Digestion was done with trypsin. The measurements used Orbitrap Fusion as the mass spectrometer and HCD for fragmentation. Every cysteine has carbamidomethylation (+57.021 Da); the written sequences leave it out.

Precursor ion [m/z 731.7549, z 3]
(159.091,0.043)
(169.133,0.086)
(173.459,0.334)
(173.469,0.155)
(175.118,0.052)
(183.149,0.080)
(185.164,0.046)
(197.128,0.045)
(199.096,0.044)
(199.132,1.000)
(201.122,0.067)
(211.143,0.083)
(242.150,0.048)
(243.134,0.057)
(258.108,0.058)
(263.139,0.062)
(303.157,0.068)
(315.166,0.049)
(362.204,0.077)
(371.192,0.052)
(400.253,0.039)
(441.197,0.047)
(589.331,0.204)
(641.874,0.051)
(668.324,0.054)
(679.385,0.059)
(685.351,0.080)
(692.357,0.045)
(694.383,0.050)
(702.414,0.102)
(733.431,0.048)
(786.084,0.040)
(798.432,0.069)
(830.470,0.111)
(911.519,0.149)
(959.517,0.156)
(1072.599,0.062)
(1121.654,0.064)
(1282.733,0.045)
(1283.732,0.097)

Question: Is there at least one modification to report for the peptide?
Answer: No modification to report.

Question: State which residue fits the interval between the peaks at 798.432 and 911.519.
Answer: They sit 113.087 apart, and that matches leucine or isoleucine (L/I) (residue mass 113.084).

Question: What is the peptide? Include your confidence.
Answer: ISNIQEILPILEQLVQTGGK
Reliability: high

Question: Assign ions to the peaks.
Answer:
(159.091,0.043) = ?
(169.133,0.086) = ?
(173.459,0.334) = ?
(173.469,0.155) = ?
(175.118,0.052) = ?
(183.149,0.080) = ?
(185.164,0.046) = ?
(197.128,0.045) = ?
(199.096,0.044) = ?
(199.132,1.000) = ?
(201.122,0.067) = b2
(211.143,0.083) = ?
(242.150,0.048) = ?
(243.134,0.057) = ?
(258.108,0.058) = ?
(263.139,0.062) = ?
(303.157,0.068) = ?
(315.166,0.049) = b3
(362.204,0.077) = y4
(371.192,0.052) = IQE internal
(400.253,0.039) = ?
(441.197,0.047) = ?
(589.331,0.204) = y6
(641.874,0.051) = y12^2
(668.324,0.054) = b6-NH3
(679.385,0.059) = ?
(685.351,0.080) = b6
(692.357,0.045) = ?
(694.383,0.050) = ?
(702.414,0.102) = y7
(733.431,0.048) = ?
(786.084,0.040) = ?
(798.432,0.069) = b7
(830.470,0.111) = y8
(911.519,0.149) = b8
(959.517,0.156) = y9
(1072.599,0.062) = y10
(1121.654,0.064) = b10
(1282.733,0.045) = y12
(1283.732,0.097) = ?